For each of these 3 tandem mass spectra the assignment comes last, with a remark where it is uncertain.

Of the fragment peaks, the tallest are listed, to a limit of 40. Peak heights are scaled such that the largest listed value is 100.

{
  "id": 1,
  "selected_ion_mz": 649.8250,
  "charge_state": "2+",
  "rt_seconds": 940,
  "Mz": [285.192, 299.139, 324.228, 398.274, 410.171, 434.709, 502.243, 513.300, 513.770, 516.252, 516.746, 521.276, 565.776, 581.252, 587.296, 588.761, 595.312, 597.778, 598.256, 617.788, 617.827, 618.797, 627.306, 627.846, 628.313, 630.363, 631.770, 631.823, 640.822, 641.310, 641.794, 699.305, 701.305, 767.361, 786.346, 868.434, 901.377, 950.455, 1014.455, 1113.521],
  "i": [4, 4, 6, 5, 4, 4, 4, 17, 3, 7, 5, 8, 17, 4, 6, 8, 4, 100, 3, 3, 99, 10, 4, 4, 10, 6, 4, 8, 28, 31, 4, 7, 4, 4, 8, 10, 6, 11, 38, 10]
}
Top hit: [+57.0215]-KVLDSFSNGM[+15.9949]K (0.70) / K[+57.0215]VLDSFSNGM[+15.9949]K (0.15)
Same sequence; the site is what is uncertain.
Fragment matches, taking the likeliest candidate: 285.192 = b2 | 398.274 = b3 | 513.300 = b4 | 617.827 = prec-CH4SO 2+ | 640.822 = prec-H2O 2+ | 641.310 = prec-NH3 2+ | 699.305 = y6 | 786.346 = y7 | 901.377 = y8 | 950.455 = y9-CH4SO | 1014.455 = y9 | 1113.521 = y10

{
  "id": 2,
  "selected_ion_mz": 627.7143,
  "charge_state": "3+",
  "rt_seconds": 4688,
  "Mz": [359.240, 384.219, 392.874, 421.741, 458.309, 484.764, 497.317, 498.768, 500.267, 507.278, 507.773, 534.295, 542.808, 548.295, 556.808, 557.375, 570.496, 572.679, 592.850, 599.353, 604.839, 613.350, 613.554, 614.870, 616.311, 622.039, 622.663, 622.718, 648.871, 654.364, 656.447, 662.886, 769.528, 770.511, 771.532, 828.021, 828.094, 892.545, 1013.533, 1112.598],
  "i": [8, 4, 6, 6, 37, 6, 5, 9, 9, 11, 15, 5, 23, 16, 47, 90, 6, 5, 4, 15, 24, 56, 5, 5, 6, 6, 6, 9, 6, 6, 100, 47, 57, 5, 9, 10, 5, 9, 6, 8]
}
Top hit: PENFKLLGNVLVVVLAR (0.99)
Fragment matches: 359.240 = y3 | 421.741 = b7 2+ | 458.309 = y4 | 498.768 = b9-NH3 2+ | 507.278 = b9 2+ | 548.295 = b10-NH3 2+ | 556.808 = b10 2+ | 557.375 = y5 | 604.839 = b11-NH3 2+ | 613.350 = b11 2+ | 616.311 = b5 | 622.039 = prec-NH3 3+ | 654.364 = b12-NH3 2+ | 656.447 = y6 | 662.886 = b12 2+ | 769.528 = y7 | 828.021 = y15 2+ | 892.545 = y16 2+ | 1013.533 = b9 | 1112.598 = b10

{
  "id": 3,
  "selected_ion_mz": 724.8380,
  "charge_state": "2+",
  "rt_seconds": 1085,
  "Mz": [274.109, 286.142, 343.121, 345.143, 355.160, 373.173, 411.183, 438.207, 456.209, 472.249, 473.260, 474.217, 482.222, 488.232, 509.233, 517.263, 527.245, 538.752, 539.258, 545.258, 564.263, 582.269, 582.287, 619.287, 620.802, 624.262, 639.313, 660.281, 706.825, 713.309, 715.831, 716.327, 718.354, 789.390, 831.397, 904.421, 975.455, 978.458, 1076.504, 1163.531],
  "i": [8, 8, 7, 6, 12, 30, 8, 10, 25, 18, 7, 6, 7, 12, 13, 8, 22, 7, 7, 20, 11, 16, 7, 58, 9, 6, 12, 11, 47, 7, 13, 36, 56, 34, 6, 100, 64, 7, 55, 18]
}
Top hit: GDLSTADAVM[+15.9949]NNPK (0.99)
Fragment matches: 286.142 = b3 | 355.160 = b4-H2O | 373.173 = b4 | 456.209 = b5-H2O | 472.249 = y4 | 474.217 = b5 | 488.232 = y9 2+ | 517.263 = a6 | 527.245 = b6-H2O | 538.752 = y10 2+ | 539.258 = y10 2+ isotope | 545.258 = b6 | 582.269 = y11 2+ | 619.287 = y5 | 660.281 = b7 | 713.309 = b8-H2O | 715.831 = prec-H2O 2+ | 716.327 = prec-NH3 2+ | 718.354 = y6 | 789.390 = y7 | 904.421 = y8 | 975.455 = y9 | 1076.504 = y10 | 1163.531 = y11

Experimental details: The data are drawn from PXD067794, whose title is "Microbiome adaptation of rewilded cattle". The sample analysed here came from Bos taurus. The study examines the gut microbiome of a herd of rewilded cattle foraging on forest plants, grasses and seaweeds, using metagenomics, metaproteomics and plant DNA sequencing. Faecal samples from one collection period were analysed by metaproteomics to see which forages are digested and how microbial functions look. The sample: material: feces; setting: rewilded free-ranging herd, forest and coastal foraging; extract: microbial cell protein, in-gel tryptic digest. Protease: trypsin. The measurements were made on timsTOF Pro.